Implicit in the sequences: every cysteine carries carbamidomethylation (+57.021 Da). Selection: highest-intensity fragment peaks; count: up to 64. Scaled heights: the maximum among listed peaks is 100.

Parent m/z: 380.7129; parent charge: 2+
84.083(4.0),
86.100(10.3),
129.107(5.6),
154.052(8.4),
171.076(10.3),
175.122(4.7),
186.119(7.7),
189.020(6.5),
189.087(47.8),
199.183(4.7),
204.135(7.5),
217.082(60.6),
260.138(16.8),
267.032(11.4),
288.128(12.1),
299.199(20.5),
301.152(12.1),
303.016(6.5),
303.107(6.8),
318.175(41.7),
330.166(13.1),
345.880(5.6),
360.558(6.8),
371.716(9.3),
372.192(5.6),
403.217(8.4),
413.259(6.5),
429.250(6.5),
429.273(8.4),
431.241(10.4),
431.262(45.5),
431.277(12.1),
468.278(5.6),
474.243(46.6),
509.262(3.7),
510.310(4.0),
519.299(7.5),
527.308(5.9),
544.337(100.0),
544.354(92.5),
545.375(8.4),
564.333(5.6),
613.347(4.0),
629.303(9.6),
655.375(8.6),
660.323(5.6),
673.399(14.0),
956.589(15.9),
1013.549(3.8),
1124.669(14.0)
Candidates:
#1 SEIINGK, probability 98%
Modified residues: none; Elemental formula: C32H57N9O12; Precursor mass error: -1.9 ppm; Matched intensity: 45%; Bonds covered: 5 of 6
Marked peaks:
189.087	a2
204.135	y2
217.082	b2
301.152	y3-NH3
318.175	y3
330.166	b3
371.716	precursor-H2O++
431.262	y4
544.337	y5
655.375	y6-H2O
673.399	y6

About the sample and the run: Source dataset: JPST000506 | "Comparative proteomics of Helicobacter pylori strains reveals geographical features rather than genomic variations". Digestion: trypsin.